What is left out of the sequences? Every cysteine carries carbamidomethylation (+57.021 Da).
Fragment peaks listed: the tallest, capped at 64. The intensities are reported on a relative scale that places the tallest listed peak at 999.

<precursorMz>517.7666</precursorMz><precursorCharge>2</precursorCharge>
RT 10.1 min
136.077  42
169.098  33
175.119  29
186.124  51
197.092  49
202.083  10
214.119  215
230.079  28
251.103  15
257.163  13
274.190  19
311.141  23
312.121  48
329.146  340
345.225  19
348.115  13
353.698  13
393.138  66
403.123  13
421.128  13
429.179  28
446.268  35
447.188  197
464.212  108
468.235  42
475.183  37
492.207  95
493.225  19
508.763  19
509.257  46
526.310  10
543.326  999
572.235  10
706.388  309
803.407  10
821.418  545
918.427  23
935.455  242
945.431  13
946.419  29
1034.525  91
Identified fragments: 175.119 y1, 274.190 y2, 345.225 y3, 446.268 y4, 543.326 y5, 706.388 y6, 353.698 y6 2+, 821.418 y7, 935.455 y8, 468.235 y8 2+, 214.119 b2, 329.146 b3, 492.207 b4, 257.163 y2-NH3, 803.407 y7-H2O, 918.427 y8-NH3, 197.092 b2-NH3, 311.141 b3-H2O, 312.121 b3-NH3, 475.183 b4-NH3, 572.235 b5-NH3, 186.124 a2, 464.212 a4, 508.763 p-H2O 2+, 509.257 p-NH3 2+, 1034.525 p, 202.083 internal ND-CO, 230.079 internal ND, 393.138 internal NDY, 136.077 imm. Y
Top candidate: VNDYPTAVR
Match probability: 99%
Modifications: none
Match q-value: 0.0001
Neutral mass: 1033.519 Da

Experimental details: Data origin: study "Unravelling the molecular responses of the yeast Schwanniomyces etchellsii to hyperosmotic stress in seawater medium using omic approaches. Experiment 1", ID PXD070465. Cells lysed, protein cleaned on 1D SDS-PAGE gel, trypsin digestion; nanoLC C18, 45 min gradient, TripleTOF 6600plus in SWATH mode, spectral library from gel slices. Sample conditions: organism: Schwanniomyces etchellsii; strain: CECT 11406; material: yeast cells. Digestion of the proteins employed trypsin. Tandem mass spectra were obtained on TripleTOF 6600+.